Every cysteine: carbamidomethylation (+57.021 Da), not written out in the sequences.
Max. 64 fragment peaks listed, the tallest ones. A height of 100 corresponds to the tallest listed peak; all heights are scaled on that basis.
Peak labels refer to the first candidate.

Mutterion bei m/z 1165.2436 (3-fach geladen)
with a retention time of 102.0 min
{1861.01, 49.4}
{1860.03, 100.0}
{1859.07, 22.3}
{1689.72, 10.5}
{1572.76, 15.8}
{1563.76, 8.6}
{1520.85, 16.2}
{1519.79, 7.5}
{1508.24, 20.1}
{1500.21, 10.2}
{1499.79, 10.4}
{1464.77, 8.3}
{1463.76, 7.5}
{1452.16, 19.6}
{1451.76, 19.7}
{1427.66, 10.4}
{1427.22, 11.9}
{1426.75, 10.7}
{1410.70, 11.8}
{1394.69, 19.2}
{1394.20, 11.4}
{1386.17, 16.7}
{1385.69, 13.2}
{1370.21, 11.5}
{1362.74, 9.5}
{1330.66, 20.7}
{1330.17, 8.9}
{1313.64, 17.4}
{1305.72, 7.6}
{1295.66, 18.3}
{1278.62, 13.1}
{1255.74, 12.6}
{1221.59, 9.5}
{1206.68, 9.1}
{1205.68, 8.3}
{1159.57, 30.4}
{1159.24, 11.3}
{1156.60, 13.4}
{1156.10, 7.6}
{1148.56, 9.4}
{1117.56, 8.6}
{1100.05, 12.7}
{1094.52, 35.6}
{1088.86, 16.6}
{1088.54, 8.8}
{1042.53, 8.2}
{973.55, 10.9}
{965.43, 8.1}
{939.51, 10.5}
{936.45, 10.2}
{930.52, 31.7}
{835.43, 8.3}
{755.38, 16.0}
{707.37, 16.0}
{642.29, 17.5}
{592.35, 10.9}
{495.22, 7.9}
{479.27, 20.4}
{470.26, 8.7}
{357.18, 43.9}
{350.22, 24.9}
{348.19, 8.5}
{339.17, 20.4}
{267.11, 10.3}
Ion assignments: [(348.19, "y3 +NSK"), (642.29, "y5 +YM"), (755.38, "y6 +L"), (939.51, "y8 +AI"), (470.26, "y8^2"), (1295.66, "y11 +NEL"), (1410.70, "y12 +D"), (1330.17, "y24^2"), (1394.20, "y25^2 +Q"), (1572.76, "y28^2 +ELD"), (350.22, "b3 +IVH"), (479.27, "b4 +E"), (592.35, "b5 +L"), (707.37, "b6 +D"), (835.43, "b7 +Q"), (1148.56, "b10 +GQQ"), (936.45, "b17^2"), (1042.53, "b19^2 +LV"), (1100.05, "b20^2 +D"), (1221.59, "b22^2 +NE"), (1313.64, "b24^2 +LA"), (1370.21, "b25^2 +I"), (1426.75, "b26^2 +L"), (1508.24, "b27^2 +Y"), (1278.62, "y11-17"), (1385.69, "y25-17^2"), (1563.76, "y28-18^2"), (1330.66, "b12-18"), (1159.24, "precursor-18^3"), (1159.57, "precursor-17^3"), (357.18, "LDQ internal"), (495.22, "HELD internal")]
Match: IVHELDQGQQLSSIGVELVDNELAILYMNSK with a calcium ion in place of two protons (+37.947 Da); the site is not settled (prob. 90%)
Species: Homo sapiens

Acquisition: Material from Homo sapiens was analysed. Digestion enzyme: trypsin. Instrument = Q Exactive HF; fragmentation = HCD.